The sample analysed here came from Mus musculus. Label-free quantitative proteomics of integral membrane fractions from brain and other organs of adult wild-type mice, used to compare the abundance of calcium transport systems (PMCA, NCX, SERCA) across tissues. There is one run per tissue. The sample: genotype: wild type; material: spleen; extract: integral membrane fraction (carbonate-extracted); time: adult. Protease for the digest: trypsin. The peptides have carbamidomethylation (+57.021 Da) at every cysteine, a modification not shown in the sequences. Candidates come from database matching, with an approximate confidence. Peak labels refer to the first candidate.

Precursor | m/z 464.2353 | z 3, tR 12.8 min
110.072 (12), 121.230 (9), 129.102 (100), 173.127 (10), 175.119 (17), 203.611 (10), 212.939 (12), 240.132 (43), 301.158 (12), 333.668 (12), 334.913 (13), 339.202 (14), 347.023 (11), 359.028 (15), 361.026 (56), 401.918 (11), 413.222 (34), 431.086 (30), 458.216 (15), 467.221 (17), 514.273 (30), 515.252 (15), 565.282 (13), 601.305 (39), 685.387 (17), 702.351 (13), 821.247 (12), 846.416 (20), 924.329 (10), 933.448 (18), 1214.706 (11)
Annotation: 110.072: immonium H, 175.119: y1, 240.132: b2-H2O, 301.158: y5(2+), 339.202: b3-H2O, 413.222: y3, 458.216: y9-H2O(2+), 467.221: y9(2+), 514.273: y4, 601.305: y5, 702.351: y6, 846.416: y8, 933.448: y9
Proposed peptide: EKVTSSGTSTTHR (99%)
Modified residues: none
Chemical formula: C55H95N19O23
Monoisotopic mass: 1389.6848 Da
Mass error: -0.5 ppm
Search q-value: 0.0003